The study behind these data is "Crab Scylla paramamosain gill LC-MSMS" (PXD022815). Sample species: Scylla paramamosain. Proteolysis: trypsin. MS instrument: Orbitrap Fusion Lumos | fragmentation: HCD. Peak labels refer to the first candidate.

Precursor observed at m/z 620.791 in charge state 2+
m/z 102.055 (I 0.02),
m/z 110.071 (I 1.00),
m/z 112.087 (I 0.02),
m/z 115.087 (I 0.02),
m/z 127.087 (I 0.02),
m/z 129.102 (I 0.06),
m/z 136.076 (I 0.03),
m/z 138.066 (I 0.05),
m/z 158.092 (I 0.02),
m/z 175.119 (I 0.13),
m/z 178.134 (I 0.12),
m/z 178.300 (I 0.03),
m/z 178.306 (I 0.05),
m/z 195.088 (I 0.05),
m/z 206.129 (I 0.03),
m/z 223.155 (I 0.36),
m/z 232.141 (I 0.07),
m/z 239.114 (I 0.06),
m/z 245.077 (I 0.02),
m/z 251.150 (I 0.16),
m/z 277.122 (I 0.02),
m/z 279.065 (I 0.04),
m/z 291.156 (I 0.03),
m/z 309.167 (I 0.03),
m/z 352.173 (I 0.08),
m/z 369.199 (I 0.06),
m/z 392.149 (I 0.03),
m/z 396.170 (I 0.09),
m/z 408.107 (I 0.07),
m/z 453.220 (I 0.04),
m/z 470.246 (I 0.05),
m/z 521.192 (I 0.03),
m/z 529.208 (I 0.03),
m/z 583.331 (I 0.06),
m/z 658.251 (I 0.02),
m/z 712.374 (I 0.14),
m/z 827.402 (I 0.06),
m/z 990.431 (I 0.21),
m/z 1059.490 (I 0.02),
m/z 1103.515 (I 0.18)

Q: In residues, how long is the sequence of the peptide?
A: Length: 10 residues.

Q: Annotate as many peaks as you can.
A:
m/z 175.119: y1
m/z 232.141: y2
m/z 369.199: y3
m/z 470.246: y4
m/z 583.331: y5
m/z 712.374: y6
m/z 827.402: y7
m/z 990.431: y8
m/z 1103.515: y9
m/z 251.150: b2
m/z 529.208: b4
m/z 658.251: b5
m/z 158.092: y1-NH3
m/z 352.173: y3-NH3
m/z 453.220: y4-NH3
m/z 396.170: b3-H2O
m/z 223.155: a2
m/z 195.088: HG internal
m/z 239.114: TH internal
m/z 245.077: DE internal
m/z 277.122: LM(diox) internal
m/z 279.065: M(diox)D internal
m/z 392.149: LM(diox)D internal
m/z 408.107: M(diox)DE internal
m/z 521.192: LM(diox)DE internal
m/z 102.055: imm. E
m/z 110.071: imm. H
m/z 112.087: imm. R-NH3

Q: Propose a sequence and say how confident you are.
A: HLM(diox)DELTHGR
Certainty: fairly confident

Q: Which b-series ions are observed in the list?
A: b2, b4 and b5.

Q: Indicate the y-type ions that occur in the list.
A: y1, y2, y3, y4, y5, y6, y7, y8 and y9.

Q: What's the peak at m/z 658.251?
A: The signal at m/z 658.251 is annotated b5: the first 5 residues (HLMDE), charge 1+.